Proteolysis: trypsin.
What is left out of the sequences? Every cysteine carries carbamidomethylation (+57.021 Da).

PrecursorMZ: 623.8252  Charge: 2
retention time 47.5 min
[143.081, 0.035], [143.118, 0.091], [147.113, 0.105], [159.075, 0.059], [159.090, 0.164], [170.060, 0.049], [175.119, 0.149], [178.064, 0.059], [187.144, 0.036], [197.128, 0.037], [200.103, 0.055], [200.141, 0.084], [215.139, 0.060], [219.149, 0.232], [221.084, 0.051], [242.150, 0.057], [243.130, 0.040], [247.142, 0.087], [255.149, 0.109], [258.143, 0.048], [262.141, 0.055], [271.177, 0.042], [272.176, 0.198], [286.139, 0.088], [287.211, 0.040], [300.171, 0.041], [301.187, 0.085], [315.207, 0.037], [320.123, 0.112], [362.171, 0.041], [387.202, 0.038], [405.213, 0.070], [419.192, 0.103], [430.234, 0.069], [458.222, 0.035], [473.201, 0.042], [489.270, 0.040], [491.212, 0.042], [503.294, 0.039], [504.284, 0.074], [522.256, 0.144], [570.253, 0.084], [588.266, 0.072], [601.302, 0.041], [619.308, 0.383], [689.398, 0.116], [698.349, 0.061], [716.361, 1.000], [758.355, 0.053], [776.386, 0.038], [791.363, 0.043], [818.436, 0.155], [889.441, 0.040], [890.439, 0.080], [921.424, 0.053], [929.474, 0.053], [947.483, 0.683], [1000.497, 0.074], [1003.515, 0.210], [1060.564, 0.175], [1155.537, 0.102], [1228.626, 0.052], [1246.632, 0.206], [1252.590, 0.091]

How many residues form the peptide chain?
Peptide length = 10 residues.

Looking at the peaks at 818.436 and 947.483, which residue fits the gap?
For a gap of 129.047, the match is glutamate (E), with residue mass 129.043.

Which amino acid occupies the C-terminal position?
Residue: arginine (R).

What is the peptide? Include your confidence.
WLEESVQLSR, 0.99

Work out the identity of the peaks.
y1 175.12; y4 503.29; y6 689.40; y7 818.44; y8 947.48; y9 1060.56; b2 300.17; y8-H2O 929.47; a2 272.18; immonium W 159.09
Further peaks fit a co-eluting peptide: VFDGIPPPYDK (2+, m/z 624.32): y1 147.11; b2 247.14; y2 262.14; b3 362.17; b4 419.19; y4 522.26; y5 619.31; y6 716.36